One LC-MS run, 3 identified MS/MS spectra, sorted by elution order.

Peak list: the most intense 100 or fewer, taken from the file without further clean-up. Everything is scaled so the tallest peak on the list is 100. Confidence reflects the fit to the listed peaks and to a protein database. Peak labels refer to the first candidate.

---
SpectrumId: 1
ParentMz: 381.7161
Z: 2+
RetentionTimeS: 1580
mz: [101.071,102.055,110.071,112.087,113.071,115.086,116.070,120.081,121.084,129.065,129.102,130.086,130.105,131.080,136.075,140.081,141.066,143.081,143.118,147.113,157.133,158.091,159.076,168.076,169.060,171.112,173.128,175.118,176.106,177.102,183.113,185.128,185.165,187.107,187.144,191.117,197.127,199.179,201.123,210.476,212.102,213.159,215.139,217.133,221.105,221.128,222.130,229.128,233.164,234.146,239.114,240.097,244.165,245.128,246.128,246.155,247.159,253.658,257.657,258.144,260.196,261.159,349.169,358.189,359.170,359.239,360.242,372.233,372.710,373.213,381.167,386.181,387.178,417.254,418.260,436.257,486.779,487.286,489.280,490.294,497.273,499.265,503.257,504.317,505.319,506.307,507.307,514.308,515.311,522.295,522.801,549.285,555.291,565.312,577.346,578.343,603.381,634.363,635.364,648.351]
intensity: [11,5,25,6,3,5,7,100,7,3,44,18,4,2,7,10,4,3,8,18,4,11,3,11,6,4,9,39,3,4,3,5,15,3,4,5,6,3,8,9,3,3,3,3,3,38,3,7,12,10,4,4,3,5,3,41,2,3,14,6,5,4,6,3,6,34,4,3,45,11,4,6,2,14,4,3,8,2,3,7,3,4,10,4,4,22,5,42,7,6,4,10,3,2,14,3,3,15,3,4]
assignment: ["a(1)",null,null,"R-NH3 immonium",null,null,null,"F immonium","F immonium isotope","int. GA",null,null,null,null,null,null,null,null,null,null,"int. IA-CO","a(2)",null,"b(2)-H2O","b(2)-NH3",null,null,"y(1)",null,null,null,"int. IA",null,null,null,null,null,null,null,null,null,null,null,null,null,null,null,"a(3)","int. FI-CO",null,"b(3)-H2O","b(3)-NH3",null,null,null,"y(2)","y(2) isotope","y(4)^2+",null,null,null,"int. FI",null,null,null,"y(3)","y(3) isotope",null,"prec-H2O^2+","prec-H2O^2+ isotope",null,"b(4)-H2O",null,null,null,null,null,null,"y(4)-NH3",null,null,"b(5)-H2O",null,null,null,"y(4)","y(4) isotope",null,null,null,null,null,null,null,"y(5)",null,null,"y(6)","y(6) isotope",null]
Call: QGAFIAR
Posterior probability: 99%
Next best: none

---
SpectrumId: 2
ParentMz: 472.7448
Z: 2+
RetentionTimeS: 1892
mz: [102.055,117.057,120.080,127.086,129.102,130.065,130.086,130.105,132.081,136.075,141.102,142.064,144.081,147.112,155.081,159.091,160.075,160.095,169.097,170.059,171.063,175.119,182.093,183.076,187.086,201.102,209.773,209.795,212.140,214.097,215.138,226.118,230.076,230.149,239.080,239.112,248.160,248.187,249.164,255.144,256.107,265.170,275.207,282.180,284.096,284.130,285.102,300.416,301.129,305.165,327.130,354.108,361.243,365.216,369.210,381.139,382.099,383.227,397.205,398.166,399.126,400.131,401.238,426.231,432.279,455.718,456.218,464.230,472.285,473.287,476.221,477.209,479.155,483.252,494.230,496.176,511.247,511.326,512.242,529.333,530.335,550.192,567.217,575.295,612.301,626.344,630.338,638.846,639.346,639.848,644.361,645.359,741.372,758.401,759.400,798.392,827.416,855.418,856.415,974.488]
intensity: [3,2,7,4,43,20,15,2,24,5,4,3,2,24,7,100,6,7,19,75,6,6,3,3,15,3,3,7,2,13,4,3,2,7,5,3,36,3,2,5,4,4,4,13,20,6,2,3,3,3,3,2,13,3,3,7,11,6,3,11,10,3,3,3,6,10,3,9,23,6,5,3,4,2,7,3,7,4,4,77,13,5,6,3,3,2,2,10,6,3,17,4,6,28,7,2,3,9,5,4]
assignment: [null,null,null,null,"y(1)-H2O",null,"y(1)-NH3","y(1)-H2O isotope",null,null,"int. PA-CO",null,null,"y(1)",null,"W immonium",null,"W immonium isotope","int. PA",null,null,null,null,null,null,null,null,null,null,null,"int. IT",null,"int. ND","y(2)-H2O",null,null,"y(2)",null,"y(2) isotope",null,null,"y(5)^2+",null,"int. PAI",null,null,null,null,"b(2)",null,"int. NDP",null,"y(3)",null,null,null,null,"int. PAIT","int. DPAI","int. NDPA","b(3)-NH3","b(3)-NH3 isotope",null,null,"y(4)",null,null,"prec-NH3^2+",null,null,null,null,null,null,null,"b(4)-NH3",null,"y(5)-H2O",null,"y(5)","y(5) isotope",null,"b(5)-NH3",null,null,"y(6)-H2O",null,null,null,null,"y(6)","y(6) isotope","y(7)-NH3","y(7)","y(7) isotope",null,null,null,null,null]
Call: WNDPAITK
Posterior probability: 99%
Next best: none

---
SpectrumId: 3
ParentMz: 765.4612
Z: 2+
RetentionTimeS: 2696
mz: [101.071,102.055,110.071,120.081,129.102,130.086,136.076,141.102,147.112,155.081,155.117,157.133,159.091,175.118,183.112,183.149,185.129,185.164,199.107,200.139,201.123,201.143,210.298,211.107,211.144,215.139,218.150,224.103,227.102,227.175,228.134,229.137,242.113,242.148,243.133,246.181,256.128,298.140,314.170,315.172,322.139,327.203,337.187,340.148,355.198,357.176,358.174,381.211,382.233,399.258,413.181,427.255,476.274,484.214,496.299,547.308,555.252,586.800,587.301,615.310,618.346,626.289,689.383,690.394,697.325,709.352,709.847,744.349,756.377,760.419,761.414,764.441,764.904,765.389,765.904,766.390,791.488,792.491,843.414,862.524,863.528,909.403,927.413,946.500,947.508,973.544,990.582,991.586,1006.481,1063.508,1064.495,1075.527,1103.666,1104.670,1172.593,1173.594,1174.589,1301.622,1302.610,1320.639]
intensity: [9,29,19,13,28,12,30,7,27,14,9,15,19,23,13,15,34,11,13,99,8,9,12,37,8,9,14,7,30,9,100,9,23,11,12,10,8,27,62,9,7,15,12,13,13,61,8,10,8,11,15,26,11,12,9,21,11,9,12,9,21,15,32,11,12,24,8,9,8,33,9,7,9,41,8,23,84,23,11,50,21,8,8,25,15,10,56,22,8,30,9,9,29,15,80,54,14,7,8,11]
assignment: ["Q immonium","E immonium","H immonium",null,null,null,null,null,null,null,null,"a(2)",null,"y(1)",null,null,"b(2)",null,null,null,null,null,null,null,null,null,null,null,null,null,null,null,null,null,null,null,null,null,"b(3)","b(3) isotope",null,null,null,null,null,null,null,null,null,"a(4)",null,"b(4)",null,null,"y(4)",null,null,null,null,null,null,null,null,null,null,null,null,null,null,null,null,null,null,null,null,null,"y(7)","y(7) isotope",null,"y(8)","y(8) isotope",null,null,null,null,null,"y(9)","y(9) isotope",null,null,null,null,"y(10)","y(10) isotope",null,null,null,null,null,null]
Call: LAELLQAPVVHALR
Posterior probability: 99%
Next best: none
Likely co-fragmented peptide: LPGSIGYVEYAYAK, 2+, precursor 765.90. Ions: y(1) 147.112, b(2) 211.144, y(2) 218.150, b(4) 355.198, y(3) 381.211, y(5) 615.310, y(8) 1006.481, y(9) 1063.508, y(12) 1320.639

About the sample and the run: The protease used was trypsin. Mass spectrometer used: Q Exactive HF.